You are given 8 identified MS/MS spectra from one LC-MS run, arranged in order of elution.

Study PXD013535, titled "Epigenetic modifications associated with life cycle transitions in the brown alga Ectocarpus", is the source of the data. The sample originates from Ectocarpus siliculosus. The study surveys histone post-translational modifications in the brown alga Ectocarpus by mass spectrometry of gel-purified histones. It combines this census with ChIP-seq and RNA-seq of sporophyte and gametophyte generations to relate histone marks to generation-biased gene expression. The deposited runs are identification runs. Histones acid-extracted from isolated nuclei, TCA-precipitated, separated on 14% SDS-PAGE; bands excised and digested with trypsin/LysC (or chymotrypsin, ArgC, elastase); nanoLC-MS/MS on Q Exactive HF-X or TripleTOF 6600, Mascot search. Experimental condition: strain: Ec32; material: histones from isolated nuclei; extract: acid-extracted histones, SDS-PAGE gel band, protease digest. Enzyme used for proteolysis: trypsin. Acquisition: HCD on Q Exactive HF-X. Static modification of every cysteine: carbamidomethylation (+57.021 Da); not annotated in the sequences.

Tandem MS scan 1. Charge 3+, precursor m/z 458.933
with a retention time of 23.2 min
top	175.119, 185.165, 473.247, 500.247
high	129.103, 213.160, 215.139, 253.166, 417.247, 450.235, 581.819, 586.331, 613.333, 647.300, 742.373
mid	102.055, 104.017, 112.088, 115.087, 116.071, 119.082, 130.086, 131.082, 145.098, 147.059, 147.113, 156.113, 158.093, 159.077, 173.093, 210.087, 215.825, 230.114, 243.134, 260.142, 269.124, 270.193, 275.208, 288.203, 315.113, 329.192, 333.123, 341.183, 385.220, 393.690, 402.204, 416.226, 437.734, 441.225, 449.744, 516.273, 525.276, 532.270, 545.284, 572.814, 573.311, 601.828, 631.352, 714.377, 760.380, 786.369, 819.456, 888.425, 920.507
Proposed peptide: LVLETSKEAEKK
Probability: 99%
Runners-up: none found
Share of listed intensity explained: 25% | Bond coverage: 7 of 11 | Neutral mass: 1373.777 Da
Ion assignments:
ion	m/z
immonium E	102.055
y1-H2O	129.103
y1-NH3	130.086
y1	147.113
a2	185.165
b2	213.160
y2	275.208
y9-H2O^2	516.273
y9^2	525.276
y10-H2O^2	572.814
y10-NH3^2	573.311
y10^2	581.819
y11^2	631.352
y7	819.456
y8	920.507

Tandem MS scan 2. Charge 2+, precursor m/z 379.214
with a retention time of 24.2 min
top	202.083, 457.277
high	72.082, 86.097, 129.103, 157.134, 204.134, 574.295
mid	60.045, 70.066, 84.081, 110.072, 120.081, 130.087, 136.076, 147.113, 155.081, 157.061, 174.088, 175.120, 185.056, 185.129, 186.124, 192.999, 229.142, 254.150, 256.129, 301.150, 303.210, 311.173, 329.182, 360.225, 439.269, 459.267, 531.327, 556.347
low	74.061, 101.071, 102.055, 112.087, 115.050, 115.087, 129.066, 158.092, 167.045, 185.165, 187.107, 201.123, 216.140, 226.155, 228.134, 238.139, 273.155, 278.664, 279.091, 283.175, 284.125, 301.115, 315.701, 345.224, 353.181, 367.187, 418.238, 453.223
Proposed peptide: SNVPGVGK
Probability: 95%
Runners-up: none found
Share of listed intensity explained: 55% | Bond coverage: 5 of 7 | Neutral mass: 756.413 Da
Ion assignments:
ion	m/z
a1	60.045
immonium P	70.066
immonium V	72.082
immonium K-NH3	84.081
y1-H2O	129.103
y1-NH3	130.087
y1	147.113
internal-PG	155.081
a2	174.088
b2-NH3	185.056
y2-H2O	186.124
y2-NH3	187.107
b2	202.083
y2	204.134
y5^2	229.142
internal-VPG	254.150
a3	273.155
b3-NH3	284.125
b3	301.150
internal-NVP	311.173
y4	360.225
y5	457.277
y6	556.347

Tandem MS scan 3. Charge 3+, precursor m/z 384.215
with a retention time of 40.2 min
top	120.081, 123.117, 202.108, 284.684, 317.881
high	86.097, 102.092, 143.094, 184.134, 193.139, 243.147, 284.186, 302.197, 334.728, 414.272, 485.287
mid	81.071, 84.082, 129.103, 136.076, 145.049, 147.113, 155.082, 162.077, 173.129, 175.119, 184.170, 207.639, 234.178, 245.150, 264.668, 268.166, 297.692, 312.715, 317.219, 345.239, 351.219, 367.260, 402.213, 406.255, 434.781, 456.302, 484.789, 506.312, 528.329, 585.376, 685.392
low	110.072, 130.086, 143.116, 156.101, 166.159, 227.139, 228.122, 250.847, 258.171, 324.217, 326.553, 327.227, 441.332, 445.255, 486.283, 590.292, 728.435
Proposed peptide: KLTCSFPGIK
Probability: 90%
Runners-up: none found
Share of listed intensity explained: 15% | Bond coverage: 4 of 9 | Neutral mass: 1149.623 Da
Ion assignments:
ion	m/z
immonium K-NH3	84.082
immonium L/I	86.097
immonium F	120.081
y1-H2O	129.103
y1-NH3	130.086
y1	147.113
y4^2	207.639
y3	317.219
y4	414.272
b5	590.292

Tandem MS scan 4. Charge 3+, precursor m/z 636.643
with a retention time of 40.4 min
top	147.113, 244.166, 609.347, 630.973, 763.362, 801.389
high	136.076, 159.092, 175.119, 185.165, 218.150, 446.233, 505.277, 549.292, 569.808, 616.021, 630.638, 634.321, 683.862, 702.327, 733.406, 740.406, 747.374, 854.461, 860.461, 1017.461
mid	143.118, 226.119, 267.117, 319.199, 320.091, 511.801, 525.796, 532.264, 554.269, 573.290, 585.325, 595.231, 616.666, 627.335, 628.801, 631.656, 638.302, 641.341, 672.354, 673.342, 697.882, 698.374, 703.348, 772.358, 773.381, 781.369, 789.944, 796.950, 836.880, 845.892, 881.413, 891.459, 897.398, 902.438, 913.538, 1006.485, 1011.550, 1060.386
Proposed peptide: WRELSETDKEEWTAK
Probability: 99%
Runners-up: none found
Share of listed intensity explained: 41% | Bond coverage: 10 of 14 | Neutral mass: 1906.907 Da
Ion assignments:
ion	m/z
y1	147.113
immonium W	159.092
y2	218.150
y3	319.199
y7^2	446.233
y4	505.277
y9^2	554.269
b9^2	573.290
b10-H2O^2	628.801
precursor-H2O^3	630.638
precursor-NH3^3	630.973
y5	634.321
b5	672.354
b11^2	702.327
y6	763.362
b6	801.389
b13-H2O^2	836.880
b13^2	845.892
b14^2	881.413
y7	891.459
b7	902.438
y8	1006.485
b8	1017.461

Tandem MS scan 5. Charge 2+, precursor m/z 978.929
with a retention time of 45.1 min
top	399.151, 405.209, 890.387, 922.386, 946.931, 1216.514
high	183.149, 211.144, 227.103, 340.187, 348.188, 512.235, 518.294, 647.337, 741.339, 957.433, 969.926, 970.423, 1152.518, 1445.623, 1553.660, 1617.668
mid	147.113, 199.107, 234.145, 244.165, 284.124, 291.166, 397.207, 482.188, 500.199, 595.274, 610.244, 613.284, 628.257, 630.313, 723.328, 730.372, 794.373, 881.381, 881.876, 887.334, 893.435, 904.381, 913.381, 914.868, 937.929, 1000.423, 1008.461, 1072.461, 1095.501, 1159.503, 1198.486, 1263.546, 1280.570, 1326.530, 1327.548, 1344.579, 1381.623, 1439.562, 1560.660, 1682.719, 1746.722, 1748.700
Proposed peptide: LPEGDTQGSDYM[Oxidation]ELGGGSK
Probability: 99%
Runners-up: none found
Share of listed intensity explained: 90% | Bond coverage: 18 of 18 | Neutral mass: 1955.843 Da
Ion assignments:
ion	m/z
y1	147.113
a2	183.149
internal-PE-CO	199.107
b2	211.144
internal-PE	227.103
y2	234.145
internal-PEG	284.124
y3	291.166
b3	340.187
y4	348.188
b4	397.207
internal-PEGD	399.151
y5	405.209
internal-PEGDT	500.199
b5	512.235
y6	518.294
b6-H2O	595.274
b6	613.284
internal-PEGDTQ	628.257
y7-NH3	630.313
y7	647.337
y8-CH4SO	730.372
b7	741.339
y8	794.373
y18-CH4SO^2	890.387
y9-CH4SO	893.435
y18-H2O^2	913.381
y18^2	922.386
precursor-CH4SO^2	946.931
y9	957.433
precursor-H2O^2	969.926
precursor-NH3^2	970.423
b10	1000.423
y10-CH4SO	1008.461
y10	1072.461
y11-CH4SO	1095.501
y12-CH4SO	1152.518
y11	1159.503
y12	1216.514
y13-CH4SO	1280.570
y13-NH3	1327.548
y13	1344.579
y14-CH4SO	1381.623
b13	1439.562
y14	1445.623
y15	1560.660
y16	1617.668
y17-CH4SO	1682.719
y17	1746.722

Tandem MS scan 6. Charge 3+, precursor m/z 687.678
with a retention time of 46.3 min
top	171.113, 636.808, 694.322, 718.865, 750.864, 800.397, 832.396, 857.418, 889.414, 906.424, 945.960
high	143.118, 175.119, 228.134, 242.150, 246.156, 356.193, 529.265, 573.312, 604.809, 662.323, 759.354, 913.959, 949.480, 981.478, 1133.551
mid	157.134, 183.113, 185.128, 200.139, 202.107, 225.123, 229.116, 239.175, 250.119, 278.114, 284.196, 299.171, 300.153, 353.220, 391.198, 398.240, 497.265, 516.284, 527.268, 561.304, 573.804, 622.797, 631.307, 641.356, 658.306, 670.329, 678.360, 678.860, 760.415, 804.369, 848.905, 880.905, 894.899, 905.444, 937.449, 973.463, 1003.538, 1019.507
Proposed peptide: VALNYLDSQPRPGQM[Oxidation]EAR
Probability: 99%
Runners-up: none found
Share of listed intensity explained: 72% | Bond coverage: 11 of 17 | Neutral mass: 2060.012 Da
Ion assignments:
ion	m/z
a2	143.118
internal-AL-CO	157.134
b2	171.113
y1	175.119
internal-AL	185.128
internal-LN-CO	200.139
internal-LN	228.134
internal-LD	229.116
y2	246.156
internal-NY-CO	250.119
internal-NY	278.114
b3	284.196
internal-ALN	299.171
internal-LNY	391.198
b4	398.240
y9-CH4SO^2	497.265
y9^2	529.265
b5	561.304
y11-CH4SO^2	604.809
y11^2	636.808
y12-CH4SO^2	662.323
y12^2	694.322
y13-CH4SO^2	718.865
y13^2	750.864
y14-CH4SO^2	800.397
y7	804.369
y14^2	832.396
y15-CH4SO^2	857.418
y15-NH3^2	880.905
y15^2	889.414
y16-CH4SO^2	913.959
y16-NH3^2	937.449
y16^2	945.960
y17-CH4SO^2	949.480
y17^2	981.478
Further peaks fit a co-eluting peptide: LQNIFTMGHGTR (2+), giving b2 242.150, b3 356.193, y5 527.268, y6 658.306, y7 759.354, y8 906.424, y9 1019.507, y10 1133.551

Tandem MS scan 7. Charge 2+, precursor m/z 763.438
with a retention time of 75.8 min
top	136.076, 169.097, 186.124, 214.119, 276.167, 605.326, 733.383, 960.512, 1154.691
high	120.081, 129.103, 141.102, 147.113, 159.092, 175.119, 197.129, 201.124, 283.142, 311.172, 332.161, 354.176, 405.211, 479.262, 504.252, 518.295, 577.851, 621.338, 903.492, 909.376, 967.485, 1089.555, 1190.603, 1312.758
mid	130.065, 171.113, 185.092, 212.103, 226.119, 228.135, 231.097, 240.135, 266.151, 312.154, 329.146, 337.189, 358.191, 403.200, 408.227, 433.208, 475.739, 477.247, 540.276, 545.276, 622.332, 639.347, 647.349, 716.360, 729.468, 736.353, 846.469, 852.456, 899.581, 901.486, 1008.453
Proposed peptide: NVSAPSAGIIGGLLTR
Probability: 90%
Runners-up: none found
Share of listed intensity explained: 27% | Bond coverage: 5 of 15 | Neutral mass: 1524.861 Da
Ion assignments:
ion	m/z
y1	175.119
a2	186.124
b2	214.119
internal-IGG	228.135
y2	276.167
b3-H2O	283.142
b4-H2O	354.176
y12^2	577.851
y7	729.468
y12	1154.691
y14	1312.758

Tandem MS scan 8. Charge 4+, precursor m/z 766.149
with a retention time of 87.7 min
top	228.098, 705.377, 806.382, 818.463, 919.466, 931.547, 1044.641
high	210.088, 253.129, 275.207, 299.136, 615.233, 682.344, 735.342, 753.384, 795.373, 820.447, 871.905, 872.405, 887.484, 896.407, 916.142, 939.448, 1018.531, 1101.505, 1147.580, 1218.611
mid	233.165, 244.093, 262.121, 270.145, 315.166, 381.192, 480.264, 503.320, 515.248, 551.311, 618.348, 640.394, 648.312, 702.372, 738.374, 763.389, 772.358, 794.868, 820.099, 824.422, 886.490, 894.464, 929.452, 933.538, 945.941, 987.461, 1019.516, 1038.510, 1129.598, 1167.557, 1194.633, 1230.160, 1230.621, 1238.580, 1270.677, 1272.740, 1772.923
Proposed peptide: GSTASSLAEGGPFKPDTWDILLISDLDKK
Probability: 90%
Runners-up: none found
Share of listed intensity explained: 35% | Bond coverage: 11 of 28 | Neutral mass: 3060.567 Da
Ion assignments:
ion	m/z
b3-H2O	228.098
internal-EGG	244.093
y2	275.207
b4-H2O	299.136
y4	503.320
y5	618.348
y6	705.377
y7	818.463
y22^3	820.099
y15^2	886.490
y8	931.547
y9	1044.641
y20^2	1129.598
y11	1272.740
Further peaks fit a co-eluting peptide: SNIAEVLASALCER (2+), giving b3 315.166, b5 515.248, y5 648.312, y6 735.342, y7 806.382, y8 919.466, y9 1018.531, y10 1147.580, y11 1218.611